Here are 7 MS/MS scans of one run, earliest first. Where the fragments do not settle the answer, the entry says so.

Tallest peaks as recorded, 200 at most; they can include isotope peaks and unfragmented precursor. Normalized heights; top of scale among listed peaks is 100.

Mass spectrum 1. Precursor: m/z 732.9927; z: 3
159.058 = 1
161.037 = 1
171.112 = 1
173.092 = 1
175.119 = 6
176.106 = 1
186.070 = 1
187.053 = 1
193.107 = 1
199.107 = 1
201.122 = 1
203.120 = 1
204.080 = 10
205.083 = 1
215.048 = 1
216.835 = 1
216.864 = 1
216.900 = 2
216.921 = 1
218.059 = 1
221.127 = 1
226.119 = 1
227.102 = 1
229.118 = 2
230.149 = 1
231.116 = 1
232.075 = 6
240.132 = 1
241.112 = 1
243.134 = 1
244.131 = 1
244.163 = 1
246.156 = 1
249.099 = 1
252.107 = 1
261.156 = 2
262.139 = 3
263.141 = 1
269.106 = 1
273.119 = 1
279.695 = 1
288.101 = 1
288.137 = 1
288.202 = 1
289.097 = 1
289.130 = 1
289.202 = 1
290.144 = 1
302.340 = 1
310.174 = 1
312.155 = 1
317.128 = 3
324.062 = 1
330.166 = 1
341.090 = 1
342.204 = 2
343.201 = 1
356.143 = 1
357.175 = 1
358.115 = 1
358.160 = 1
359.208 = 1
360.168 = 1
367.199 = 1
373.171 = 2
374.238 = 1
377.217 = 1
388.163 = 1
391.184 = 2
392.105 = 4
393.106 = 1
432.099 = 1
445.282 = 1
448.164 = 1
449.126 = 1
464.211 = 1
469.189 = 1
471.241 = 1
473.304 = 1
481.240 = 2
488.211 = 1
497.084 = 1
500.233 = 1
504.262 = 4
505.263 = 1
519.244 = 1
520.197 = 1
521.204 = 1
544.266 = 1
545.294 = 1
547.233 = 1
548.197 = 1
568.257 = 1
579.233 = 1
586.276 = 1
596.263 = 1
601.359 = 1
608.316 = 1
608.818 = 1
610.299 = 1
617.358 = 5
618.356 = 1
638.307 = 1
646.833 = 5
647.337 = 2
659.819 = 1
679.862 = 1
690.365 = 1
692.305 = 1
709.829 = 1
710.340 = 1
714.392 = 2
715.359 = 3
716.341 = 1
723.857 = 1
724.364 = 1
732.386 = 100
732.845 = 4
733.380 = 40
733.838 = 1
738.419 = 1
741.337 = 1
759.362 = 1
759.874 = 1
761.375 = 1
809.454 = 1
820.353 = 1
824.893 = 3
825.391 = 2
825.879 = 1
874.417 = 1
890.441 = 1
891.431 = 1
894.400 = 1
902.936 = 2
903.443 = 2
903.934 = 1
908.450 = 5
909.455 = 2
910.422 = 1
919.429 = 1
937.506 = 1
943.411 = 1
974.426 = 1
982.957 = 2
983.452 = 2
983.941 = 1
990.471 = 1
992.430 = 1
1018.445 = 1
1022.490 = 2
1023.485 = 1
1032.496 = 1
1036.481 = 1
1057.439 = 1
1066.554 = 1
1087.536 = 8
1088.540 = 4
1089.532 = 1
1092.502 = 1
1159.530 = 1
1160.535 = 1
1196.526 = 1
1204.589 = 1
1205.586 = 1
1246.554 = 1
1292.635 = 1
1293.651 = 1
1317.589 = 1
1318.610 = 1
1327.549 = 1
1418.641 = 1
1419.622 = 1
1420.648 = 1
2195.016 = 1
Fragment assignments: 310.174 y2 +YK, 367.199 y3 +G, 481.240 y4 +N, 596.263 y5 +D, 908.450 y8 +PSK, 1022.490 y9 +N, 1159.530 y10 +H, 1246.554 y11 +S, 1317.589 y12 +A, 1418.641 y13 +T, 709.829 y13++, 759.362 y14++ +V, 824.893 y15++ +M, 874.417 y16++ +V, 902.936 y17++ +G, 982.957 y18++ +C[+57.0215], 232.075 b2 +C[+57.0215]A, 392.105 b3 +C[+57.0215], 449.126 b4 +G, 548.197 b5 +V, 464.211 y4-NH3, 579.233 y5-NH3, 890.441 y8-H2O, 891.431 y8-NH3, 974.426 y18-NH3++, 204.080 a2, 520.197 a5, 288.137 int GVM, 289.097 int AC[+57.0215]G, 317.128 int C[+57.0215]GV, 388.163 int AC[+57.0215]GV, 448.164 int C[+57.0215]GVM, 205.083 a2 iso1, 393.106 b3 iso1, 521.204 a5 iso1, 825.391 y15++ iso1, 903.443 y17++ iso1, 909.455 y8 iso1, 983.452 y18++ iso1, 1023.485 y9 iso1, 1160.535 y10 iso1
Candidate: C[+57.0215]AC[+57.0215]GVMVTASHNPSKDNGYK at M+1
Confidence: 0.99
Calculated mass: 2194.9558 Da; Matched intensity: 19%; Species: Giardia duodenalis

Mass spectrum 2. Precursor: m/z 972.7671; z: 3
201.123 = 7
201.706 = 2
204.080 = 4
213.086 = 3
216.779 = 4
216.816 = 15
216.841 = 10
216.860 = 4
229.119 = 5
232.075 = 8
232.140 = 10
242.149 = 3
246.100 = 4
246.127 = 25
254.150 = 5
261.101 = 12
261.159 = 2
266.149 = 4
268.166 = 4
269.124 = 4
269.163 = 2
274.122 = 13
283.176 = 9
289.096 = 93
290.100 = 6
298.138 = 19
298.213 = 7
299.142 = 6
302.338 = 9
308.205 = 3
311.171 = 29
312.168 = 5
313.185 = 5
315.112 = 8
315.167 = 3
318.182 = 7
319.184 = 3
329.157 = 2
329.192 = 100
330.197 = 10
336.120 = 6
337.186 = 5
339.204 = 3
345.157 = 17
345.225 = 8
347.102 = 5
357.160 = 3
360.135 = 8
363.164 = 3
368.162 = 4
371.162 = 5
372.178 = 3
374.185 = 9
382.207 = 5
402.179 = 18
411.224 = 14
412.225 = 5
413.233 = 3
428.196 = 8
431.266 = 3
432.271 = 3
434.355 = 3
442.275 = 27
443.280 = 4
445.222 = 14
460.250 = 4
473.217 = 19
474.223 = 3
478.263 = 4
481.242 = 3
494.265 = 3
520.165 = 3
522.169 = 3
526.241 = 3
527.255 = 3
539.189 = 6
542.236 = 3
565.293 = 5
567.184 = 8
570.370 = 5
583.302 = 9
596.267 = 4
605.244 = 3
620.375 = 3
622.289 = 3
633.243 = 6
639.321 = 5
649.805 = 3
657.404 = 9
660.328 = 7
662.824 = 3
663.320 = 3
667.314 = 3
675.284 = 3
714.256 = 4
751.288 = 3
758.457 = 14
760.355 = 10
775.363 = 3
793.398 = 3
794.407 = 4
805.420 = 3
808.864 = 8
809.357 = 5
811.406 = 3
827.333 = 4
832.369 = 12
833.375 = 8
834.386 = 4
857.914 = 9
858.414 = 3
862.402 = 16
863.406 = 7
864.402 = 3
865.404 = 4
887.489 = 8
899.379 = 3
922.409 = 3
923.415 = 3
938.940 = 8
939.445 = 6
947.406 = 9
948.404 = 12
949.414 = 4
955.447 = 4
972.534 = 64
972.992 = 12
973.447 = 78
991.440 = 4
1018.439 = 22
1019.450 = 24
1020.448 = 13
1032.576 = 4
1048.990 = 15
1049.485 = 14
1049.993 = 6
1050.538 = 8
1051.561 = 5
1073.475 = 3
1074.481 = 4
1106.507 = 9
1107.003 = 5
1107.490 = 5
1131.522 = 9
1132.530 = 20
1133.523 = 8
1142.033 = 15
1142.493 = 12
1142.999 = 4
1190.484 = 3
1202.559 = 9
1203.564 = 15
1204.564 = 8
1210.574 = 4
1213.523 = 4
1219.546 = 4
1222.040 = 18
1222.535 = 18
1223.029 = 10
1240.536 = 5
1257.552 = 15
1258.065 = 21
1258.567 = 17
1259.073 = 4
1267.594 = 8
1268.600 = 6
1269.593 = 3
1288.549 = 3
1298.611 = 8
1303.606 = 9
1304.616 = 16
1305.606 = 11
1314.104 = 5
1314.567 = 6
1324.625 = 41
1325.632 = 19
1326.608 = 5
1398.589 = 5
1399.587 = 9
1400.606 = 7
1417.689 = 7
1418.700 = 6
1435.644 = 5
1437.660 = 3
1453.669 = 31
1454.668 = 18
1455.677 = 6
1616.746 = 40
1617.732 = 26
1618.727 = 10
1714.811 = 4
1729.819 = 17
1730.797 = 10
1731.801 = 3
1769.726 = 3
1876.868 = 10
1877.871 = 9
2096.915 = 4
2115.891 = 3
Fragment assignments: 232.140 y2 +GR, 329.192 y3 +P, 442.275 y4 +L, 570.370 y5 +K, 657.404 y6 +S, 758.457 y7 +T, 887.489 y8 +E, 1050.538 y9 +Y, 1210.574 y10 +C[+57.0215], 1267.594 y11 +G, 1324.625 y12 +G, 662.824 y12++, 1453.669 y13 +E, 1616.746 y14 +Y, 808.864 y14++, 1729.819 y15 +L, 865.404 y15++, 1876.868 y16 +F, 938.940 y16++, 1048.990 y18++ +GY, 1106.507 y19++ +D, 1142.033 y20++ +A, 1222.040 y21++ +C[+57.0215], 1257.552 y22++ +A, 1314.104 y23++ +L, 289.096 b3 +GAC[+57.0215], 402.179 b4 +L, 473.217 b5 +A, 633.243 b6 +C[+57.0215], 312.168 y3-NH3, 1435.644 y13-H2O, 1213.523 y21-NH3++, 261.101 a3, 374.185 a4, 445.222 a5, 204.080 int AC[+57.0215]-CO, 232.075 int AC[+57.0215], 246.127 int C[+57.0215]L-CO, 261.159 int FL, 268.166 int LPG, 274.122 int C[+57.0215]L, 336.120 int DGY, 345.157 int AC[+57.0215]L, 347.102 int C[+57.0215]AD, 368.162 int GYF, 481.242 int GYFL, 290.100 b3 iso1, 330.197 y3 iso1, 443.280 y4 iso1, 474.223 b5 iso1, 663.320 y12++ iso1, 939.445 y16++ iso1, 1049.485 y18++ iso1, 1049.993 y18++ iso2, 1107.003 y19++ iso1, 1222.535 y21++ iso1, 1223.029 y21++ iso2, 1268.600 y11 iso1, 1269.593 y11 iso2, 1325.632 y12 iso1, 1454.668 y13 iso1, 1455.677 y13 iso2, 1877.871 y16 iso1
Candidate: GAC[+57.0215]LAC[+57.0215]ADGYFLYEGGC[+57.0215]YETSKLPGR at M+1
Confidence: 0.99
Calculated mass: 2914.2724 Da; Matched intensity: 45%

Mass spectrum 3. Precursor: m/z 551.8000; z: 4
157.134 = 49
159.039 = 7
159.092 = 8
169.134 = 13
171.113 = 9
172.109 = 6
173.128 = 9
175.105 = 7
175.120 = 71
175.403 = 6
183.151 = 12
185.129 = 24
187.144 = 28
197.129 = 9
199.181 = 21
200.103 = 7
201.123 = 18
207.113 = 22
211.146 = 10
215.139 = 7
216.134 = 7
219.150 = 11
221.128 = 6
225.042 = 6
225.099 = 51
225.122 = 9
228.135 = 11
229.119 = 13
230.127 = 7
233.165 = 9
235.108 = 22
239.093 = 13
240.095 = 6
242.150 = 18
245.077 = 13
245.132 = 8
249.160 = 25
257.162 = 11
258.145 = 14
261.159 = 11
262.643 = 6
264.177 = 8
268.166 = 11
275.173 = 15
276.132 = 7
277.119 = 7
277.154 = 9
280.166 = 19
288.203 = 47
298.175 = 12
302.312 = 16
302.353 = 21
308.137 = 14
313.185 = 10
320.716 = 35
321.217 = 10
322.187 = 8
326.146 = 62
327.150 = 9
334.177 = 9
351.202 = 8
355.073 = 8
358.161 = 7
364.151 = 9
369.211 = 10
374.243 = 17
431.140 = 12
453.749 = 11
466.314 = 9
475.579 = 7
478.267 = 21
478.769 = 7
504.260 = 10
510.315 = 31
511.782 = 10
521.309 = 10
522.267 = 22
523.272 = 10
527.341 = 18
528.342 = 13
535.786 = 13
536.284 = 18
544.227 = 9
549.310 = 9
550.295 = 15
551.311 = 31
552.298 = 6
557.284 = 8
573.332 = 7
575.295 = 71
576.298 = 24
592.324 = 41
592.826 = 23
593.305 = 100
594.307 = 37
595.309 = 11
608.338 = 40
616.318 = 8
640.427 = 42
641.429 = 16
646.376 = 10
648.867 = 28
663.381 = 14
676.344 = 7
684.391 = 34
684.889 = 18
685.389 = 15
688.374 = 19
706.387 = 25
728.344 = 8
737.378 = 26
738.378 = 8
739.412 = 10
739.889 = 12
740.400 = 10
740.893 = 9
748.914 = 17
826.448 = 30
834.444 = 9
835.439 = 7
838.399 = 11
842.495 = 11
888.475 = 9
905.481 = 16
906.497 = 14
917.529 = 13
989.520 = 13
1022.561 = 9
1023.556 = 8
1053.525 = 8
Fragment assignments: 275.173 y2 +QK, 374.243 y3 +V, 521.309 y4 +F, 261.159 y4++, 608.338 y5 +S, 737.378 y6 +E, 216.134 b2 +SK, 351.202 b7++, 1022.561 b10 +AHL, 511.782 b10++, 257.162 y2-H2O, 258.145 y2-NH3, 738.378 y6 iso1, 1023.556 b10 iso1
Candidate: SKDSVALAHLPLSFESFVQK at M+1
Confidence: 0.65
Also possible: something unlisted 0.35

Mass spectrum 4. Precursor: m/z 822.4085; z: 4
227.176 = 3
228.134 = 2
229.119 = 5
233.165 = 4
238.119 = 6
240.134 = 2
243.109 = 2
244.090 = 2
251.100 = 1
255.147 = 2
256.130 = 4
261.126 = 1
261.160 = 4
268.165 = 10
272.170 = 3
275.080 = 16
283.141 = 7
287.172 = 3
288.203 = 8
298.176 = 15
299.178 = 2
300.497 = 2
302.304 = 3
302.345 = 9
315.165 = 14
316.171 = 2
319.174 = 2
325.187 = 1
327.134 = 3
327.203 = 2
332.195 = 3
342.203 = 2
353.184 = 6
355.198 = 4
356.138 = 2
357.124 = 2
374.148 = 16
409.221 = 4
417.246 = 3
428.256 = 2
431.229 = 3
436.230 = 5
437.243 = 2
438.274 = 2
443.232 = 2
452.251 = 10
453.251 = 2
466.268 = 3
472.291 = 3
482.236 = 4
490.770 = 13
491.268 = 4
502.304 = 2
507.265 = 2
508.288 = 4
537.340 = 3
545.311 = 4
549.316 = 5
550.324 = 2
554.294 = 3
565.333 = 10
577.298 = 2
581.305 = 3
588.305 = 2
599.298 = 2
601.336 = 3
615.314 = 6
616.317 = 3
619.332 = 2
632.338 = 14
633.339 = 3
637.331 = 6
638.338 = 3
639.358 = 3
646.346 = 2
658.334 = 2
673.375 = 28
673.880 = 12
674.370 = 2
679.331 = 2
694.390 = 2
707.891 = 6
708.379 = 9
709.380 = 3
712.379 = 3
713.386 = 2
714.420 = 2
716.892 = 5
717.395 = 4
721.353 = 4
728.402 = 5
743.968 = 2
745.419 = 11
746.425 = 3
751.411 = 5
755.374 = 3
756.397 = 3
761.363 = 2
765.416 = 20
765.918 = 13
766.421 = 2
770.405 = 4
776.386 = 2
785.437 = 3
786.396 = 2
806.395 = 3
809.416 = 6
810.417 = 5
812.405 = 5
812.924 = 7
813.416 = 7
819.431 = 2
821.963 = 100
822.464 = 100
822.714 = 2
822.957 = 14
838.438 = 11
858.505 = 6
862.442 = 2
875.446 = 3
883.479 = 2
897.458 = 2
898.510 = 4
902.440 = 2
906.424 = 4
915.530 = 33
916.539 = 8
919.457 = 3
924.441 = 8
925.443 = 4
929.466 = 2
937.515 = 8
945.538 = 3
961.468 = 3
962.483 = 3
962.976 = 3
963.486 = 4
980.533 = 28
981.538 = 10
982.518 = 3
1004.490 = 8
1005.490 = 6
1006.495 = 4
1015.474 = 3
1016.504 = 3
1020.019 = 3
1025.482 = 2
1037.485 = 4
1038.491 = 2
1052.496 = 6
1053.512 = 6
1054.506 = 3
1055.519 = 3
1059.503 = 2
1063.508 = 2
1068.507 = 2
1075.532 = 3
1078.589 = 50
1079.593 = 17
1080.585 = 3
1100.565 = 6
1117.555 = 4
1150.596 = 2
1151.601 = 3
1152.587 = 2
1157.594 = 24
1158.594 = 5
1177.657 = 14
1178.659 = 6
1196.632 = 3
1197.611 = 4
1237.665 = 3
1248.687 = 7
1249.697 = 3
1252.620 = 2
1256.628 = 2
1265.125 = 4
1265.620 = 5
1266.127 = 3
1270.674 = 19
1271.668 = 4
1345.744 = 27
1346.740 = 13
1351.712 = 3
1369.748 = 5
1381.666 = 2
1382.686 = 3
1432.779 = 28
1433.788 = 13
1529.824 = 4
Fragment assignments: 502.304 y4, 639.358 y5 +H, 770.405 y6 +M, 883.479 y7 +L, 980.533 y8 +P, 490.770 y8++, 1237.665 y11 +SGL, 619.332 y11++, 1351.712 y12 +N, 1265.125 y22++, 924.441 y24+++ +NQ, 315.165 b3 +SNI, 428.256 b4 +L, 1068.507 b19++, 287.172 a3, 316.171 b3 iso1, 491.268 y8++ iso1, 981.538 y8 iso1, 1265.620 y22++ iso1, 1266.127 y22++ iso2
Candidate: SNILSNQPYMTHVTNAYNSGLPLMHDLVR at M+1
Confidence: 0.80
Also possible: SNILSN[+0.9840]QPYMTHVTNAYNSGLPLMHDLVR 0.05; something unlisted 0.15
Deamidation and a 13C precursor both add about 1 Da.

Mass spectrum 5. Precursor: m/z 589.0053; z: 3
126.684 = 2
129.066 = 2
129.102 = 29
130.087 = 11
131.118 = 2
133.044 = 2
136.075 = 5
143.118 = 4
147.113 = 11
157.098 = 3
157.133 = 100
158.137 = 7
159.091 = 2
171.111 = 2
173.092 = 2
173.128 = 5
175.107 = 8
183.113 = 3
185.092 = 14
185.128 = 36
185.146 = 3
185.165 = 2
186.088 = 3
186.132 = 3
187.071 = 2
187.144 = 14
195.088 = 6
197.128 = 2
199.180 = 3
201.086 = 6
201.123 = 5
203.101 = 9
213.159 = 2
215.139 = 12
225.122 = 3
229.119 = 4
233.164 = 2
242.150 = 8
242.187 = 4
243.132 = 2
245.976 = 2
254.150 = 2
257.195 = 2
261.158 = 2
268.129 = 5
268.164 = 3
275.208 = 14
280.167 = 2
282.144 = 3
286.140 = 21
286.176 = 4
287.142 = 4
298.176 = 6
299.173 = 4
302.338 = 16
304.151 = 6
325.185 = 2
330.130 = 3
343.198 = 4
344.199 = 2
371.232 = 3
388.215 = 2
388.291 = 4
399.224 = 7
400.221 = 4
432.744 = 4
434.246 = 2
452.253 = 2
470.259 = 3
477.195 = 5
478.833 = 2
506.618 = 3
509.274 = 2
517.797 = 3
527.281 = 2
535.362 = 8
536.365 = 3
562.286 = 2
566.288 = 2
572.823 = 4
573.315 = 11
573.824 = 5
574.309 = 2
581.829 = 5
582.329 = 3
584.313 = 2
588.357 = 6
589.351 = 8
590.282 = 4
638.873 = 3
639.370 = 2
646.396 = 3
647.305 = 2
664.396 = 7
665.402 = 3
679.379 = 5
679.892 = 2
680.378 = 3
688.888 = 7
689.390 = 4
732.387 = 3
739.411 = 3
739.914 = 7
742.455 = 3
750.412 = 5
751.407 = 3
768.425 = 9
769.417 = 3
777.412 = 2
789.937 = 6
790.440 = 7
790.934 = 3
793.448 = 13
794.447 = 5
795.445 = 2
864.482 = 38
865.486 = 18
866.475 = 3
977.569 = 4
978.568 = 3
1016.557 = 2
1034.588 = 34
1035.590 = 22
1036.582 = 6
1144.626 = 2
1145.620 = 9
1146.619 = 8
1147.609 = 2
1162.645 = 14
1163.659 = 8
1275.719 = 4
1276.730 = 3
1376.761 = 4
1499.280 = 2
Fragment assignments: 147.113 y1 +K, 275.208 y2 +K, 388.291 y3 +L, 535.362 y4 +F, 664.396 y5 +E, 793.448 y6 +E, 864.482 y7 +A, 432.744 y7++, 977.569 y8 +I, 1034.588 y9 +G, 517.797 y9++, 1162.645 y10 +Q, 581.829 y10++, 1275.719 y11 +L, 1376.761 y12 +T, 688.888 y12++, 739.411 y13++ +T, 789.937 y14++ +T, 185.128 b2 +AL, 286.176 b3 +T, 129.102 y1-H2O, 130.087 y1-NH3, 257.195 y2-H2O, 646.396 y5-H2O, 388.215 y6-H2O++, 509.274 y9-NH3++, 1144.626 y10-H2O, 1145.620 y10-NH3, 572.823 y10-H2O++, 573.315 y10-NH3++, 679.892 y12-H2O++, 268.164 b3-H2O, 470.259 b5-H2O, 768.425 b8-H2O, 769.417 b8-NH3, 157.133 a2, 143.118 int GI-CO, 171.111 int GI, 173.092 int AE-CO, 175.107 int TT-CO, 185.092 int TT-H2O, 186.088 int QG, 187.144 int LT-CO, 197.128 int LT-H2O, 201.086 int AE, 203.101 int TT, 215.139 int LT, 233.164 int FL-CO, 242.150 int LQ, 242.187 int LK, 261.158 int FL, 286.140 int TTT-H2O, 299.173 int LQG, 304.151 int TTT, 325.185 int TLQ-H2O, 330.130 int AEE, 343.198 int TLQ, 400.221 int TLQG, 477.195 int AEEF, 158.137 a2 iso1, 287.142 int TTT-H2O iso1, 344.199 int TLQ iso1, 536.365 y4 iso1, 582.329 y10++ iso1, 665.402 y5 iso1, 689.390 y12++ iso1, 739.914 y13++ iso1, 790.440 y14++ iso1, 790.934 y14++ iso2, 794.447 y6 iso1, 795.445 y6 iso2, 865.486 y7 iso1, 978.568 y8 iso1, 1035.590 y9 iso1, 1146.619 y10-NH3 iso1, 1276.730 y11 iso1
Candidate: ALTTTLQGIAEEFLKK at M+2
Confidence: 0.99
Calculated mass: 1761.9877 Da; Matched intensity: 77%

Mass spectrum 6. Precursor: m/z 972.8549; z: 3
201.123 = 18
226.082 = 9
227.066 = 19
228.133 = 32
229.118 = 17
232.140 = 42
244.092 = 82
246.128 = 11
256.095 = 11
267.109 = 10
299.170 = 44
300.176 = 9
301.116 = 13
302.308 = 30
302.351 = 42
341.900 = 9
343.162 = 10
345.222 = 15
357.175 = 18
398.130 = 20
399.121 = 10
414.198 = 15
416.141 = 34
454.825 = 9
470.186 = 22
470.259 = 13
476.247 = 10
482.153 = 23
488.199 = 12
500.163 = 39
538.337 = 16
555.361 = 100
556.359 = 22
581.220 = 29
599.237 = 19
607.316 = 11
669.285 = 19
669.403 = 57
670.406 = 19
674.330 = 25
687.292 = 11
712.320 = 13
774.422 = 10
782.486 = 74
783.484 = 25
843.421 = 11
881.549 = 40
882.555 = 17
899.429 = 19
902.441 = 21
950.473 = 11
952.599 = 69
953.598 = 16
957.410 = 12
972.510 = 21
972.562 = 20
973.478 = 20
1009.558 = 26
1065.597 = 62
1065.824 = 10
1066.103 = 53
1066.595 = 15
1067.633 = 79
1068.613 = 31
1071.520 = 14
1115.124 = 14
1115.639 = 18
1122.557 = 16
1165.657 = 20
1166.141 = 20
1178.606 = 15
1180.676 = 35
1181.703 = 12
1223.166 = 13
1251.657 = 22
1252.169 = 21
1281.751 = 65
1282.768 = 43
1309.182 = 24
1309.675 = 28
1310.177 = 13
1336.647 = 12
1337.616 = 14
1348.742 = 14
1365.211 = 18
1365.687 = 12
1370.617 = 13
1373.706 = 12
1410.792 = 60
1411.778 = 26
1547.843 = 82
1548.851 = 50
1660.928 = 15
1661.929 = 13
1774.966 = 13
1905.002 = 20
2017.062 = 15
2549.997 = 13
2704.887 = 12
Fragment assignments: 232.140 y2 +GR, 345.222 y3 +L, 555.361 y5 +PL, 669.403 y6 +N, 782.486 y7 +L, 881.549 y8 +V, 952.599 y9 +A, 1067.633 y10 +D, 1281.751 y12 +TI, 1410.792 y13 +E, 1547.843 y14 +H, 774.422 y14++, 1660.928 y15 +I, 1774.966 y16 +N, 1065.597 y19++ +IIE, 1115.124 y20++ +V, 1165.657 y21++ +T, 1223.166 y22++ +D, 1251.657 y23++ +G, 1309.182 y24++ +D, 299.170 b3 +AVQ, 414.198 b4 +D, 687.292 b7 +GDT, 899.429 b9 +VI, 538.337 y5-NH3, 669.285 b7-H2O, 201.123 int TV, 228.133 int VQ, 229.118 int ID, 244.092 int QD, 267.109 int HE, 343.162 int VQD, 357.175 int IEN, 416.141 int QDGD, 470.259 int IIEN, 300.176 b3 iso1, 670.406 y6 iso1, 783.484 y7 iso1, 882.555 y8 iso1, 953.598 y9 iso1, 1066.103 y19++ iso1, 1252.169 y23++ iso1, 1309.675 y24++ iso1, 1310.177 y24++ iso2, 1548.851 y14 iso1, 1661.929 y15 iso1
Candidate: AVQDGDTVIIENIHETIDAVLNPLLGR at M+1
Confidence: 0.99
Calculated mass: 2914.5400 Da; Matched intensity: 61%; Species: Giardia duodenalis

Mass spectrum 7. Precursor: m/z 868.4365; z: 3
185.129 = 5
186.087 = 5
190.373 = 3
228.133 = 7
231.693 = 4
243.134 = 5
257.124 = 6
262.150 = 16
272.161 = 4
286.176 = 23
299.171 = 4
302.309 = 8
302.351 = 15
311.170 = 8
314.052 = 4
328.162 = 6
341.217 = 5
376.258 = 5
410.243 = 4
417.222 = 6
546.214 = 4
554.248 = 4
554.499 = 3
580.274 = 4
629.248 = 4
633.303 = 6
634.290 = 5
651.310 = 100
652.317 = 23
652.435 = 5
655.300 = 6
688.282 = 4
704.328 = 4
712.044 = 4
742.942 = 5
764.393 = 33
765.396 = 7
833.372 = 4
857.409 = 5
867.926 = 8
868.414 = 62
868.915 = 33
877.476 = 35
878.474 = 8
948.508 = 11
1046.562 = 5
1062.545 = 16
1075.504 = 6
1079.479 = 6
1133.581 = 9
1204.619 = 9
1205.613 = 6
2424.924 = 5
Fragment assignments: 262.150 y2 +SR, 554.248 y4 +YE, 877.476 y7 +LIP, 948.508 y8 +A, 1062.545 y9 +N, 1133.581 y10 +A, 1204.619 y11 +A, 286.176 b3 +TAL, 580.274 b5 +MY, 651.310 b6 +A, 764.393 b7 +I, 1079.479 b10 +EEG, 633.303 b6-H2O, 186.087 int AN, 257.124 int AAN, 299.171 int NAL, 652.317 b6 iso1, 765.396 b7 iso1, 878.474 y7 iso1, 1205.613 y11 iso1
Candidate: TALMYAIEEGFTAAANALIPYESR at M+1
Confidence: 0.99
Calculated mass: 2601.2785 Da; Matched intensity: 56%

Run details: Source organism: Giardia duodenalis assemblage B. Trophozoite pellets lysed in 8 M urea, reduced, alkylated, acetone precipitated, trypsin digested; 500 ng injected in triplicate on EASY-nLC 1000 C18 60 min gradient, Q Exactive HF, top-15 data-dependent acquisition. Experimental condition: strain: WBC6; material: trophozoites; genotype: wild type (untransfected); medium: modified TYI-S-33. Protein cleavage by trypsin. The instrument in this experiment was Q Exactive HF; ions were fragmented by HCD.